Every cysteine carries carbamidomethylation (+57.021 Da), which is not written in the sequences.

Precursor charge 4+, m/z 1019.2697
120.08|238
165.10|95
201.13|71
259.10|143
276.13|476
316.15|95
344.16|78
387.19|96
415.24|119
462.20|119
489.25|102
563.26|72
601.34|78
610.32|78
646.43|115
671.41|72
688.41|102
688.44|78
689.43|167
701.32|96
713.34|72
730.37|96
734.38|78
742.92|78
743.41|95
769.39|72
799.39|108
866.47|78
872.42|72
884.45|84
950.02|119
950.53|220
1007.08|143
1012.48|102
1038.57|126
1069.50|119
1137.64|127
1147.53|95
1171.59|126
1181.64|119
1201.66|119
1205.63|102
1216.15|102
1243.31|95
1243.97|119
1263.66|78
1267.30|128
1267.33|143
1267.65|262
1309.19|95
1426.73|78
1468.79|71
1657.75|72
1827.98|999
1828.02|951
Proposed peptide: FQADTGIDIDMHIDAASGGFLAPFVAPDIVWDFRLPR (0.90)
Formula: C188H277N47O53S
Theoretical neutral mass: 4073.0146 Da
Mass error: +8.6 ppm
Explained intensity: 36%
Cleavages seen: 10 of 36
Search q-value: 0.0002
Measured neutral mass: 4073.050 Da
Order not shown by the fragments: F1-Q2, G6-I13, D14-A15, A16-L21, P23-D28, I29-D32, F33-R37
Matched peaks: 259.10 = b2-NH3 | 276.13 = b2 | 387.19 = DTGI internal | 415.24 = APFV internal | 462.20 = b4 | 563.26 = b5 | 601.34 = y9++ | 671.41 = y5-NH3 | 688.41 = y5 | 734.38 = y12-NH3++ | 950.02 = y16++ | 1201.66 = y9 | 1216.15 = y22++ | 1243.31 = y34+++ | 1309.19 = y24++ | 1827.98 = y15

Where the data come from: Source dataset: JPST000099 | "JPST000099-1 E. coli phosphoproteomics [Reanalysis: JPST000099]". The material is from Escherichia coli. Sample details: extract: phosphopeptide enrichment. The peptides result from digestion with trypsin. These spectra were measured on TripleTOF 5600.